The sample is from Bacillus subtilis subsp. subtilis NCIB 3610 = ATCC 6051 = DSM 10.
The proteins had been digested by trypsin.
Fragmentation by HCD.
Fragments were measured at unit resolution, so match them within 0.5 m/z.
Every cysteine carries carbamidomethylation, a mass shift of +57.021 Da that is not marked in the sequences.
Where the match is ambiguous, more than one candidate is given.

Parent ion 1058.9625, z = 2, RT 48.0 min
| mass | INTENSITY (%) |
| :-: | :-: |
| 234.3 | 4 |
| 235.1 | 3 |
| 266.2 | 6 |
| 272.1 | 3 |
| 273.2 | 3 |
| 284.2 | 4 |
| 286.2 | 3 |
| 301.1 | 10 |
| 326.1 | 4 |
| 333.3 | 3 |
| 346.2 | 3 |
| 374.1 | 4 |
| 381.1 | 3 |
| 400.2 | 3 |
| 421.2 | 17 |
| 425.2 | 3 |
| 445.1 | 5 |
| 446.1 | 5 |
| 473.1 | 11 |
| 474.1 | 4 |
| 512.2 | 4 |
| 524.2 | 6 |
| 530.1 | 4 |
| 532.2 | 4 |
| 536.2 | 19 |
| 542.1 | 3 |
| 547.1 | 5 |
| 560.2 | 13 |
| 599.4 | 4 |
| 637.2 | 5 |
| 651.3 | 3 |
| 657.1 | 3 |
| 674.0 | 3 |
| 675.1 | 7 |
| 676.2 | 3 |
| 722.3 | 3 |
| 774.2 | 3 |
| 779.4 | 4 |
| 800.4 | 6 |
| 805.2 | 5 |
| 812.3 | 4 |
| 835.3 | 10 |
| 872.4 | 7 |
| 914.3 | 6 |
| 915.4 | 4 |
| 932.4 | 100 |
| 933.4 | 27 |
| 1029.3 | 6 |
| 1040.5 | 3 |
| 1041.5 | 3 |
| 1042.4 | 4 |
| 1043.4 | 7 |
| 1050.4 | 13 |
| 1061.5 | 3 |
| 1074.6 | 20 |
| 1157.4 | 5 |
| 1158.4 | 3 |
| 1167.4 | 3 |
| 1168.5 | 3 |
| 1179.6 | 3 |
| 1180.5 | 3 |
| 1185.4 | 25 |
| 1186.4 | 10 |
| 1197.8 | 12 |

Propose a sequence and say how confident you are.
(pyro)-QYVWNMDHQPPSDDFVR (99%)

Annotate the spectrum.
a3 = 346.2, b3 = 374.1, y3 = 421.2, a4 = 532.2, y4 = 536.2, b4-H2O = 542.1, b4 = 560.2, y5 = 651.3, b5-NH3 = 657.1, y12 2+ = 722.3, b6 = 805.2, y7 = 835.3, y8-H2O = 914.3, y8 = 932.4, y8 iso1 = 933.4, y9-H2O = 1042.4, y9-NH3 = 1043.4, a9 = 1157.4, b9-H2O = 1167.4, b9 = 1185.4, b9 iso1 = 1186.4

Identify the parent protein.
Uncharacterized protein YcbJ (ycbJ, P42242), residues 113 to 129.

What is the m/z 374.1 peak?
m/z 374.1 is b3: the first 3 residues (QYV), charge 1+.